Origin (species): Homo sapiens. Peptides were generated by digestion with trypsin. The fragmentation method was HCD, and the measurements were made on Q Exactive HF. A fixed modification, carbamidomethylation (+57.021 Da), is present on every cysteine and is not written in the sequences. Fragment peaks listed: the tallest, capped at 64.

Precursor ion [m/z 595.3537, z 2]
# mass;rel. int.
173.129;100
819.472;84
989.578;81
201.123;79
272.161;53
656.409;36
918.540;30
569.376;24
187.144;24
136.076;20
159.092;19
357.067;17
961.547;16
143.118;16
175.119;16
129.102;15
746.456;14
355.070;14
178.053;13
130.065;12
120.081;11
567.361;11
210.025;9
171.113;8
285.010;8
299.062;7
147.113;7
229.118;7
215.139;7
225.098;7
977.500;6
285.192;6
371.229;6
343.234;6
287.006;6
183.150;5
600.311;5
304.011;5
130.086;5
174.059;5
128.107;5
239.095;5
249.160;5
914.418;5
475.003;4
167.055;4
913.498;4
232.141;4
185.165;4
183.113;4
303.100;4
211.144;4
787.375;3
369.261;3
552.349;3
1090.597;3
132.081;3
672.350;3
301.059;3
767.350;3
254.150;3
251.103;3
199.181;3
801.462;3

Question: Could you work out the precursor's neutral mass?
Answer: Mass (neutral) 1188.693 Da, computed as (m/z − 1.00728) × 2.

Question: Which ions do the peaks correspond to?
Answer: 175.12 = y1 +R; 569.38 = y5; 285.19 = y5(2+); 656.41 = y6 +S; 819.47 = y7 +Y; 918.54 = y8 +V; 989.58 = y9 +A; 201.12 = b2 +TV; 272.16 = b3 +A; 371.23 = b4 +V; 552.35 = y5-17; 801.46 = y7-18; 183.11 = b2-18; 254.15 = b3-18; 173.13 = a2; 343.23 = a4; 143.12 = VA-28 internal; 171.11 = VA internal; 183.15 = PL-28 internal; 211.14 = PL internal; 251.10 = YS internal; 136.08 = immonium Y

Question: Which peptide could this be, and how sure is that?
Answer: TVAVYSPLALR - secure

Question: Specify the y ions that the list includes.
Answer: y1, y5, y6, y7, y8 and y9.

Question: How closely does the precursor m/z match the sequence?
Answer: The theoretical m/z is 595.3506, which gives an error of +5.2 ppm.

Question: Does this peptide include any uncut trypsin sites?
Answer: None.